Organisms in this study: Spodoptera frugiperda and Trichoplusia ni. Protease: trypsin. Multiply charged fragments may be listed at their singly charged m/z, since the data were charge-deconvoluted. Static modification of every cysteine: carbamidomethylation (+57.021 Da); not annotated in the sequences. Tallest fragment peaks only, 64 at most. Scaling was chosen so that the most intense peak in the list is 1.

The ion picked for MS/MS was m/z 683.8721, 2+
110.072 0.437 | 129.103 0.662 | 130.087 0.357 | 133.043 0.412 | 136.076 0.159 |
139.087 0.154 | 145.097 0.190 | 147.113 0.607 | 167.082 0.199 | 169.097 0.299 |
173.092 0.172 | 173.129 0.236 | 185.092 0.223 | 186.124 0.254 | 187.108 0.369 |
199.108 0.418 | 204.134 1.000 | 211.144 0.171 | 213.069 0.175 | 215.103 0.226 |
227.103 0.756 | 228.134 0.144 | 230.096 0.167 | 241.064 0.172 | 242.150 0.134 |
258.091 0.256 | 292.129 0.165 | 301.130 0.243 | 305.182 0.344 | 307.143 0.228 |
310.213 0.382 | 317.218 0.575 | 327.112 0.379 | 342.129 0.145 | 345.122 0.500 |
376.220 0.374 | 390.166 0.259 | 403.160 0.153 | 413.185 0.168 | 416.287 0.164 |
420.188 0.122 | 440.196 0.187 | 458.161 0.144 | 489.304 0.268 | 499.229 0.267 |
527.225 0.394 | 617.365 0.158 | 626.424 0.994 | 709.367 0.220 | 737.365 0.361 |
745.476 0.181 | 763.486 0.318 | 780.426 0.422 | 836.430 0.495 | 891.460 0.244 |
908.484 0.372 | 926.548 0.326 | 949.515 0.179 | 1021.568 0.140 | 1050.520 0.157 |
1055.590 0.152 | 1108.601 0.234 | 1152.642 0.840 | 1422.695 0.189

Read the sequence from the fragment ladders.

Precursor m/z 683.8721, charge 2+, neutral mass 1365.730 Da.

y ladder, read from the C-terminal end, beginning with water plus a proton (19.018):
y1 147.113: +128.095 = K
y2 204.134: +57.021 = G
y3 317.218: +113.084 = L/I
y4 416.287: +99.069 = V
y6 626.424: +210.137 = a gap, perhaps L/I + P
y7 763.486: +137.062 = H
y8 926.548: +163.062 = Y
y9 1055.590: +129.042 = E
y10 1152.642: +97.052 = P
Mass difference, last y ion to MH+: 214.09 = a gap, perhaps D + V

b fragments, read from the N-terminus, starting with one proton (1.007):
b2 215.103: +214.096 = a gap, perhaps D + V
b? 1050.520: +835.417 = an unread stretch
From the last b ion to the whole peptide (MH+ - H2O): 298.21 = an unread stretch

That gives <gap 214.096>PEYH<gap 210.137>VLGK; these steps do not settle the rest. Read L as L or I.

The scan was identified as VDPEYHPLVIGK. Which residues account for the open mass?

214.096 Da is VD, whose residues add up to 214.095.
210.137 Da is PL, whose residues add up to 210.137.
The whole peptide comes to 1365.729 Da, against 1365.730 measured.

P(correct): 99%
Fragment annotation:
204.134	y2+
626.424	y6+
1152.642	y10+
129.103	y1-H2O+
147.113	y1+
317.218	y3+
110.072	immonium H
527.225	internal PEYH
310.213	internal PLV
187.108	a2+
737.365	internal PEYHPL
130.087	y1-NH3+
926.548	y8+
763.486	y7+
390.166	internal PEY
186.124	y2-H2O+
215.103	b2+
416.287	y4+
136.076	immonium Y
1050.520	b9+
1055.590	y9+
342.129	internal DPE